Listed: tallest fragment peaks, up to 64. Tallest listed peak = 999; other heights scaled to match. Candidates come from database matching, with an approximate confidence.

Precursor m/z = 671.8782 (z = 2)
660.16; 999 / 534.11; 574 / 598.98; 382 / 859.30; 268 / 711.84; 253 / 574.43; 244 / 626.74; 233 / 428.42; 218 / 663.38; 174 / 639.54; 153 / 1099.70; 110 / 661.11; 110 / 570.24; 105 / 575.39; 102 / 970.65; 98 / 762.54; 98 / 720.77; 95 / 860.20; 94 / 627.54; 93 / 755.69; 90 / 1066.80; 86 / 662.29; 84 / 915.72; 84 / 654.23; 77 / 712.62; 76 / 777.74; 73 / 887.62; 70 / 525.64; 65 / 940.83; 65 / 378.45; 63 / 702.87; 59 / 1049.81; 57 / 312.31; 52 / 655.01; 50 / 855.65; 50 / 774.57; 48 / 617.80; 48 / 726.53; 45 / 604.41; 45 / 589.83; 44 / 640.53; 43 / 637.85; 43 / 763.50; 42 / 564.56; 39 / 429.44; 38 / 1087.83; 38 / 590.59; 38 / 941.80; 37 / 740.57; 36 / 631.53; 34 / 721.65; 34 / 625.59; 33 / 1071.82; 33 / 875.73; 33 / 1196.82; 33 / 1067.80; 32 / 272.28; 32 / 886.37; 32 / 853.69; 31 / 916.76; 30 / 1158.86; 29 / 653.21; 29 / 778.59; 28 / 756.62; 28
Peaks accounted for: 272.28 y2, 378.45 y6++, 428.42 y3, 429.44 y3 isotope, 534.11 y9++, 625.59 y5-NH3, 755.69 y6, 756.62 y6 isotope, 853.69 y7-NH3, 887.62 a8, 915.72 b8, 916.76 b8 isotope, 1049.81 y9-NH3, 1066.80 y9, 1067.80 y9 isotope, 1071.82 b9
Likeliest peptide: YIPVDIVDRPR, 95%
Modifications: none | Elemental formula: C61H99N17O17 | Monoisotopic mass: 1341.7405 Da | Mass error: +1.0 ppm | Intensity explained: 23% | Bond coverage: 4 of 10 | Precursor neutral mass: 1341.742 Da

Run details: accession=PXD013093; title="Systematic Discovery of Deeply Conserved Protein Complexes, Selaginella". organism=Selaginella moellendorffii. Experimental condition: run type: fraction series; material: green tissue; extract: native protein extract, size exclusion chromatography; fraction: SEC fraction 26. Proteins were proteolysed with trypsin. The measurements were made on Orbitrap Fusion Lumos. MS2 resolution: low (0.5 m/z tolerance).